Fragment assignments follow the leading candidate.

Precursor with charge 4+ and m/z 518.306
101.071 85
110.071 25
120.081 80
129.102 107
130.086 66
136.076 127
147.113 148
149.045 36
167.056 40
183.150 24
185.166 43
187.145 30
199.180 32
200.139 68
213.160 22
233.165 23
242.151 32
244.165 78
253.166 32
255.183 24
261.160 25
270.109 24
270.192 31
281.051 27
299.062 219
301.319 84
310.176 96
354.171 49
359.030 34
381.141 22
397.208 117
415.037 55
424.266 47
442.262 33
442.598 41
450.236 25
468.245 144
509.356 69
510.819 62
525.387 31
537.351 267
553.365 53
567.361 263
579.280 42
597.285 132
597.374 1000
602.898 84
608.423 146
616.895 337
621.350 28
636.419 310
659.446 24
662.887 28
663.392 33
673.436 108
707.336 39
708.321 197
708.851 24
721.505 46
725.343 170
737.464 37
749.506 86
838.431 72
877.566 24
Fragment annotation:
101.071 Imm-Q
129.102 y1-H2O
130.086 y1-NH3
136.076 Imm-Y
147.113 y1
185.166 int. IV-CO
213.160 int. IV
233.165 b4-NH3++
242.151 int. LQ
253.166 b2-NH3
270.192 b2
310.176 y2
354.171 y6-H2O++
397.208 y3
424.266 int. PRLG
450.236 y4-H2O
468.245 y4
510.819 b9++
537.351 int. PRLGI
567.361 b10++
579.280 y5-H2O
597.285 y5
597.374 b5
616.895 b11++
636.419 int. PRLGIV
673.436 b12++
707.336 y6-H2O
708.321 y6-NH3
725.343 y6
737.464 b13++
838.431 y7
Call: IRIVDPRLGIVLQEASYK
Reliability: very strong, 99%
Chemical formula: C94H160N26O26; Explained intensity: 72%; Taxon: Mus musculus; Order not shown by the fragments: I1-R2, I3-D5, P6-G9

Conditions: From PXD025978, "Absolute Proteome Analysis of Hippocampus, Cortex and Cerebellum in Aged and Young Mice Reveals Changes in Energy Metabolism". The sample was taken from Mus musculus. The sample: strain: C57BL/10J; extract: SDS lysate, MED FASP LysC and trypsin digest. Digestion enzyme: trypsin. MS2 spectra: HCD, acquired on Q Exactive HF.